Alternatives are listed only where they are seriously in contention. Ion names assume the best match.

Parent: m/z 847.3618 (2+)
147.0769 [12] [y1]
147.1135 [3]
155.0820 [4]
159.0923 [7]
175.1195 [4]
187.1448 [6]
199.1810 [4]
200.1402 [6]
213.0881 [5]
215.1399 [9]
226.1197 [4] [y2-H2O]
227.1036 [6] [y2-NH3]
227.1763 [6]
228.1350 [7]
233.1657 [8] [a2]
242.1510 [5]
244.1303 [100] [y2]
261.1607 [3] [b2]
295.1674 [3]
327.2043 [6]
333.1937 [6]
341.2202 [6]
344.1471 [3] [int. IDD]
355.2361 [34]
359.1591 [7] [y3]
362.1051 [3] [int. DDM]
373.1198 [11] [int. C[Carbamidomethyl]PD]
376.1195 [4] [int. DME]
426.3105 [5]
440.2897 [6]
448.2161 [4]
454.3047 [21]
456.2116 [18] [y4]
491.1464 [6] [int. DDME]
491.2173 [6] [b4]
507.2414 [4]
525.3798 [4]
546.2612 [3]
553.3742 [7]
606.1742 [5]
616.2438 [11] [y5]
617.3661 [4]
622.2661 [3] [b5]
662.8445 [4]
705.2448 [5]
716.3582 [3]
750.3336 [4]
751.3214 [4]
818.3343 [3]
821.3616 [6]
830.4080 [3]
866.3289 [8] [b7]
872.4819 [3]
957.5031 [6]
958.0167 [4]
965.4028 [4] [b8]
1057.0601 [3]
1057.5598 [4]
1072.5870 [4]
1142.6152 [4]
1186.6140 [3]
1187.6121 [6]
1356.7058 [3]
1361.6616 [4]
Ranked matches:
* FIDDMEDVLC[Carbamidomethyl]PDPQ [very strong, 99%]
Modifications: carbamidomethylation on C10
Monoisotopic mass: 1692.7011 Da
Precursor error: +4.7 ppm
Share of listed intensity explained: 46%
Cleavages seen: 10 of 13
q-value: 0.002
Protein: Collagen alpha-2(VI) chain (COL6A2, P12110)
Location: 797-810
Observed mass: 1692.709 Da
Cleavage: one end was not made by the enzyme

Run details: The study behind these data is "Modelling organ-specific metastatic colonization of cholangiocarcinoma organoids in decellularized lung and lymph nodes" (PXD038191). Derived from Homo sapiens. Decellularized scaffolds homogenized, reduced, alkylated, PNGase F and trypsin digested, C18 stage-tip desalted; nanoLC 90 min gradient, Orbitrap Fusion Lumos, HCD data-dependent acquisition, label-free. Digestion was done with trypsin. Recorded with HCD fragmentation (instrument: Orbitrap Fusion Lumos).